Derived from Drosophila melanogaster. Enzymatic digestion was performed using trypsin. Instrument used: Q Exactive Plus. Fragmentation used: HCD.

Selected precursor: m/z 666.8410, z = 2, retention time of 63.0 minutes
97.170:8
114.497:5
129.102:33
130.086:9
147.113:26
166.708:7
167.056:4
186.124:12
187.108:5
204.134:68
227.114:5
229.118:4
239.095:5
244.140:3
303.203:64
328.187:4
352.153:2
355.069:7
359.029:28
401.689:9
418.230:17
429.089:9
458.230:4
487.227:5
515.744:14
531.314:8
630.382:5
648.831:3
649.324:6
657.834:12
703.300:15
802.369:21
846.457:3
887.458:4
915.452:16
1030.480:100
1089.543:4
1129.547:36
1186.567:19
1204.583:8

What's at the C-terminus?
The residue is lysine (K).

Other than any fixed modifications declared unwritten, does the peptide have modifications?
None to report.

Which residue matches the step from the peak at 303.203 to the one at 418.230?
For a gap of 115.027, the match is aspartate (D), with residue mass 115.027.

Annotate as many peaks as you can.
y1 +K = 147.113; y2 +G = 204.134; y3 +V = 303.203; y4 +D = 418.230; y5 +L = 531.314; y6 +V = 630.382; y8 +SE = 846.457; y11 +GGE = 1089.543; b2 +SR = 244.140; b5 +GGE = 487.227; b7 +SE = 703.300; b7(2+) = 352.153; b8 +V = 802.369; b8(2+) = 401.689; b9 +L = 915.452; b9(2+) = 458.230; b10 +D = 1030.480; b10(2+) = 515.744; b11 +V = 1129.547; b12 +G = 1186.567; y1-H2O = 129.102; y1-NH3 = 130.086; y2-H2O = 186.124; y2-NH3 = 187.108; b2-NH3 = 227.114; a9 = 887.458; p-H2O(2+) = 657.834; int. EV = 229.118; int. VLD = 328.187

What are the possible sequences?
SRGGESEVLDVGK 99%

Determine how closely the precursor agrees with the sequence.
By calculation the m/z is 666.8413, which means an error of -0.5 ppm.